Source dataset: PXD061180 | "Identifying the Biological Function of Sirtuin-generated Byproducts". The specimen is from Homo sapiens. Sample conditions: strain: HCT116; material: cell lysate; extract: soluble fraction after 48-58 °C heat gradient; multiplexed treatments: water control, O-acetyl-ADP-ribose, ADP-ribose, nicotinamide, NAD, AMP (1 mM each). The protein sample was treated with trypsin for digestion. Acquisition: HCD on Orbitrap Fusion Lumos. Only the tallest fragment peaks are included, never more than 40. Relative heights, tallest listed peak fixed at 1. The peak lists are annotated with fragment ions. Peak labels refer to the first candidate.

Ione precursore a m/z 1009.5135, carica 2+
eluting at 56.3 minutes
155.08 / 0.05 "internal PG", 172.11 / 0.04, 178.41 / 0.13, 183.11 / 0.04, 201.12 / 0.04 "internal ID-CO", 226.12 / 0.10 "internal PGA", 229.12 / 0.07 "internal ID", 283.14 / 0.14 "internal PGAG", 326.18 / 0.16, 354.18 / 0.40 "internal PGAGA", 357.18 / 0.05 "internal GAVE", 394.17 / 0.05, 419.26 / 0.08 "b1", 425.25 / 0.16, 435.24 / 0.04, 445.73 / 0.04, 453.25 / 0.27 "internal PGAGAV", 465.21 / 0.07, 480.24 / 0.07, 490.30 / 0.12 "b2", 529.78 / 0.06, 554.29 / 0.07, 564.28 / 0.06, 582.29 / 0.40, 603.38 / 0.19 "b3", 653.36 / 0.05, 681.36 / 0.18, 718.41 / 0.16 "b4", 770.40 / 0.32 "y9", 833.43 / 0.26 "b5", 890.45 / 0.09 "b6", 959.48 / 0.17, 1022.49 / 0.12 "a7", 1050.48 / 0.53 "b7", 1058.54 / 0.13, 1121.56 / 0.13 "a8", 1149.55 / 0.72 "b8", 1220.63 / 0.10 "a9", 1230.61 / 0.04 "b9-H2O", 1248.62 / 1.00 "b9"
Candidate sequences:
* [TMTpro]-NAIDDGC[Carbamidomethyl]VVPGAGAVEVA [firm, 99%]
Elemental formula: C79[13C]7H141N21[15N]2O30S
Monoisotopic mass: 2017.0111 Da
Intensity explained: 72%
Bond coverage: 9 of 17
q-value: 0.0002
Source protein: T-complex protein 1 subunit zeta (CCT6A, P40227)
Taxon: Homo sapiens
Precursor neutral mass: 2017.012 Da
Order not shown by the fragments: P10-A18